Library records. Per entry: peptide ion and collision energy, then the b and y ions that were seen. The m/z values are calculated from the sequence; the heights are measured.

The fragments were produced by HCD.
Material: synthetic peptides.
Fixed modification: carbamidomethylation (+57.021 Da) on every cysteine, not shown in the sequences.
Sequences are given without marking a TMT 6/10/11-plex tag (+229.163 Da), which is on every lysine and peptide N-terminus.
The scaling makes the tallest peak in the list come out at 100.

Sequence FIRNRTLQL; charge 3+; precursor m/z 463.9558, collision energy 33
#1 132.102 : 100% <y1>
#2 565.853 : 100% <b7^2>
#3 323.716 : 67% <b3^2>
#4 377.239 : 33% <b1>
#5 450.772 : 33% <y7^2>
#6 630.393 : 33% <y5>

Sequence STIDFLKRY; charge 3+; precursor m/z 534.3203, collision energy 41
#1 646.361 : 100% <b4>
#2 478.300 : 50% <y5^2>
#3 418.250 : 28% <b2>
#4 793.429 : 17% <b5>
#5 531.334 : 14% <b3>
#6 632.389 : 14% <b7^2>
#7 317.202 : 9% <b1>
#8 642.879 : 9% <y8^2>
#9 906.513 : 6% <b6>
#10 1070.620 : 4% <y6>
#11 338.182 : 3% <y2>
#12 535.813 : 3% <y6^2>
#13 592.355 : 3% <y7^2>
#14 955.593 : 3% <y5>
#15 182.081 : 2% <y1>
#16 695.440 : 2% <y3>
#17 808.524 : 2% <y4>
#18 404.766 : 1% <y4^2>
#19 1183.704 : 1% <y7>

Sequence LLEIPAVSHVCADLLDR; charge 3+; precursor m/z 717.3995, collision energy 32
#1 862.409 : 100% <y7>
#2 698.465 : 88% <b4>
#3 961.477 : 67% <y8>
#4 866.555 : 45% <b6>
#5 1052.655 : 43% <b8>
#6 549.772 : 40% <y9^2>
#7 585.381 : 40% <b3>
#8 595.361 : 37% <b9^2>
#9 175.119 : 34% <y1>
#10 516.314 : 32% <y4>
#11 593.288 : 30% <y10^2>
#12 644.895 : 30% <b10^2>
#13 817.942 : 26% <b13^2>
#14 965.623 : 26% <b7>
#15 1185.568 : 26% <y10>
#16 726.867 : 22% <y13^2>
#17 1098.536 : 20% <y9>
#18 702.378 : 18% <y6>
#19 988.540 : 14% <b16^2>
#20 343.254 : 12% <b1>
#21 724.910 : 11% <b11^2>
#22 1452.726 : 9% <y13>
#23 642.822 : 8% <y11^2>
#24 874.484 : 8% <b14^2>
#25 456.338 : 7% <b2>
#26 760.429 : 5% <b12^2>
#27 904.472 : 5% <y16^2>
#28 783.409 : 4% <y14^2>
#29 1284.636 : 4% <y11>
#30 290.146 : 3% <y2>
#31 403.230 : 3% <y3>
#32 795.518 : 3% <b5>
#33 931.026 : 3% <b15^2>
#34 1355.674 : 3% <y12>
#35 847.930 : 2% <y15^2>
#36 678.340 : 1% <y12^2>

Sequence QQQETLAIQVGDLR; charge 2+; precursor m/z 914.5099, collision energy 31
#1 288.203 : 100% <y2>
#2 1540.817 : 36% <b12>
#3 358.229 : 20% <b1>
#4 1028.557 : 19% <b7>
#5 1141.641 : 16% <b8>
#6 743.389 : 13% <b4>
#7 957.520 : 13% <b6>
#8 175.119 : 12% <y1>
#9 1470.791 : 12% <y13>
#10 486.287 : 11% <b2>
#11 844.436 : 11% <b5>
#12 1085.631 : 10% <y10>
#13 1269.700 : 9% <b9>
#14 871.500 : 8% <y8>
#15 614.346 : 7% <b3>
#16 687.378 : 7% <y6>
#17 1214.674 : 7% <y11>
#18 1342.733 : 7% <y12>
#19 1368.768 : 6% <b10>
#20 800.462 : 5% <y7>
#21 984.584 : 5% <y9>
#22 460.251 : 4% <y4>
#23 1653.901 : 4% <b13>
#24 559.320 : 3% <y5>
#25 1425.790 : 1% <b11>

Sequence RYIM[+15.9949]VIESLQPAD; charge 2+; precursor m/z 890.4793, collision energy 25
#1 739.916 : 100% <b10^2>
#2 302.135 : 73% <y3>
#3 1478.824 : 27% <b10>
#4 823.961 : 19% <b12^2>
#5 675.886 : 10% <b9^2>
#6 1350.765 : 7% <b9>
#7 430.193 : 6% <y4>
#8 619.344 : 5% <b8^2>
#9 788.442 : 5% <b11^2>
#10 205.082 : 4% <y2>
#11 575.828 : 4% <b7^2>
#12 1021.607 : 3% <b6>
#13 1150.649 : 3% <b7>
#14 662.419 : 2% <b3>
#15 908.523 : 2% <b5>
#16 1237.681 : 2% <b8>
#17 386.271 : 1% <b1>
#18 511.307 : 1% <b6^2>
#19 759.352 : 1% <y7>
#20 809.454 : 1% <b4>

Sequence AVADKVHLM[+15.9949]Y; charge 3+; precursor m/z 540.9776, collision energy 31
#1 521.837 : 100% <b6^2>
#2 590.366 : 84% <b7^2>
#3 472.302 : 20% <b5^2>
#4 646.908 : 17% <b8^2>
#5 329.117 : 11% <y2>
#6 586.340 : 8% <b4>
#7 442.201 : 4% <y3>
#8 579.260 : 4% <y4>
#9 518.297 : 3% <y6^2>
#10 301.207 : 2% <b1>
#11 182.081 : 1% <y1>
#12 400.276 : 1% <b2>

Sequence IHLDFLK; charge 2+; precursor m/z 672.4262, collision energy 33
#1 343.254 : 100% <b1>
#2 636.428 : 91% <y3>
#3 708.424 : 77% <b4>
#4 1001.598 : 74% <y6>
#5 751.455 : 59% <y4>
#6 480.313 : 55% <b2>
#7 376.276 : 51% <y1>
#8 864.539 : 47% <y5>
#9 501.303 : 43% <y6^2>
#10 593.397 : 26% <b3>
#11 489.360 : 24% <y2>
#12 855.493 : 15% <b5>
#13 968.577 : 14% <b6>

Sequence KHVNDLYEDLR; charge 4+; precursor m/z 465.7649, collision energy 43
#1 288.203 : 100% <y2>
#2 362.747 : 93% <b2^2>
#3 526.816 : 67% <b5^2>
#4 175.119 : 29% <y1>
#5 294.218 : 20% <b1^2>
#6 351.547 : 20% <b5^3>
#7 412.281 : 18% <b3^2>
#8 469.303 : 16% <b4^2>
#9 313.204 : 12% <b4^3>
#10 403.230 : 10% <y3>
#11 532.273 : 10% <y4>
#12 695.336 : 10% <y5>
#13 242.167 : 6% <b2^3>
#14 587.428 : 4% <b1>
#15 583.358 : 2% <b6^2>
#16 275.190 : 1% <b3^3>